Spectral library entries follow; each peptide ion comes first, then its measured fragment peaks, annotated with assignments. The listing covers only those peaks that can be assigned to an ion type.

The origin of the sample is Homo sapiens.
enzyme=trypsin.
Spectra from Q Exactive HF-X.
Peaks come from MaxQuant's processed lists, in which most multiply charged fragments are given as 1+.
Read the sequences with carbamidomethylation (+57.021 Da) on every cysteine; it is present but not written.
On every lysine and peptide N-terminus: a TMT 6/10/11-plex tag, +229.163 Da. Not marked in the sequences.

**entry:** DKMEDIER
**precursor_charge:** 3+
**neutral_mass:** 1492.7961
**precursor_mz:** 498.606
mass, height, ion
102.055, 82, imm E
112.087, 55, imm R-NH3
158.093, 71, y1-NH3+
175.120, 481, y1+
230.171, 601, whole tag
345.198, 98, b1+
351.732, 32, b2++
417.247, 286, y3+
532.274, 49, y4+
962.539, 75, b4+
1077.568, 999, b5+
1149.616, 122, y7+
1162.660, 35, a6+
1190.652, 52, b6+
1319.686, 65, b7+
1493.808, 463, precursor+
Confidence: confident, 99%